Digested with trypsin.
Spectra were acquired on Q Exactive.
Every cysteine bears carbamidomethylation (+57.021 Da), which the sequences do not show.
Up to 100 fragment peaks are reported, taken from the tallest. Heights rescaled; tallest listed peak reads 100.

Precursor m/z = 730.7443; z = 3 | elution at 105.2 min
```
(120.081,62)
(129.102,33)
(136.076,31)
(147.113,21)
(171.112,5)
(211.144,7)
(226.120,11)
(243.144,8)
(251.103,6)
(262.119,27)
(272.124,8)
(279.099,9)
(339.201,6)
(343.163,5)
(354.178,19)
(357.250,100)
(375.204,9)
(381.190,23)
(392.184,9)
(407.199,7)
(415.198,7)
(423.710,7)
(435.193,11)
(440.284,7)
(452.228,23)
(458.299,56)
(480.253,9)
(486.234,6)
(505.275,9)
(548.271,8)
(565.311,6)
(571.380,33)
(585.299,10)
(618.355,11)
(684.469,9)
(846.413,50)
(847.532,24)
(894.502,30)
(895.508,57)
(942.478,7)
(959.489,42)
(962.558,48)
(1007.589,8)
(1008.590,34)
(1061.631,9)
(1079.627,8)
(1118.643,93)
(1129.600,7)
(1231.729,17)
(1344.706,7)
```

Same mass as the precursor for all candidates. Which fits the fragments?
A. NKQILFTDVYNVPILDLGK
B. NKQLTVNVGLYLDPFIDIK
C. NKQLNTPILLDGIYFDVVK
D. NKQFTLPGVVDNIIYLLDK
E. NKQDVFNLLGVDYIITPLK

Answer: E

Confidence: very strong, 99%
Peak labels: 120.081 -> immonium F, 129.102 -> y(1)-H2O, 136.076 -> immonium Y, 147.113 -> y(1), 171.112 -> int(LG), 211.144 -> int(PL), 226.120 -> b(2)-NH3, 243.144 -> b(2), 251.103 -> int(DY-CO), 262.119 -> int(FN), 272.124 -> int(GVD), 279.099 -> int(DY), 343.163 -> int(QDV), 354.178 -> b(3)-NH3, 357.250 -> y(3), 375.204 -> int(FNL), 392.184 -> int(DYI), 415.198 -> b(7)-NH3 2+, 423.710 -> b(7) 2+, 440.284 -> y(4)-H2O, 458.299 -> y(4), 480.253 -> b(8) 2+, 486.234 -> b(4), 565.311 -> b(10) 2+, 571.380 -> y(5), 585.299 -> b(5), 684.469 -> y(6), 846.413 -> b(7), 847.532 -> y(7), 942.478 -> b(8)-NH3, 959.489 -> b(8), 962.558 -> y(8), 1061.631 -> y(9), 1118.643 -> y(10), 1129.600 -> b(10), 1231.729 -> y(11)